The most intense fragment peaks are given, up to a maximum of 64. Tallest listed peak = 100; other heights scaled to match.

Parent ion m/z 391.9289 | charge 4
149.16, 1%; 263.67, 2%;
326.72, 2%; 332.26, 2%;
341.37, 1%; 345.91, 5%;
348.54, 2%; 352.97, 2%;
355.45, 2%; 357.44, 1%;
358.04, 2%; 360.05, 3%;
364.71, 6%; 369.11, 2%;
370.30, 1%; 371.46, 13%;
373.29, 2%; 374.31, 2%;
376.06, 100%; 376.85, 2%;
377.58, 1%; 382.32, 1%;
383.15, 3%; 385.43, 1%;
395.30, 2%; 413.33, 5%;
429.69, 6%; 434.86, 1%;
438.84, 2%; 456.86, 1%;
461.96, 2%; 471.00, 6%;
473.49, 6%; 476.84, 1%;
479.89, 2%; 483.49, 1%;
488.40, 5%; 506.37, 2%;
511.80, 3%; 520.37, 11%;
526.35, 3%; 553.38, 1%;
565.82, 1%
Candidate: M[+15.9949]MRDM[+15.9949]ENVLEHK (speculative) or MM[+15.9949]RDM[+15.9949]ENVLEHK (speculative) or M[+15.9949]M[+15.9949]RDMENVLEHK (speculative)
Measured neutral mass: 1563.686 Da
Fragment annotation (first sequence): 371.46 is y9-H2O 3+; 520.37 is b8 2+; 413.33 is y3; 526.35 is y4; 395.30 is y3-H2O

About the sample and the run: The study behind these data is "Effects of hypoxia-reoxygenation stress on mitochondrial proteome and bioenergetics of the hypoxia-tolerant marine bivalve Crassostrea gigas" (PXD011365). Taxon: Magallana gigas. Sample details: material: gill mitochondria. Protease used: trypsin. Fragmentation type: CID. Low-resolution MS/MS; allow 0.5 m/z on fragment masses.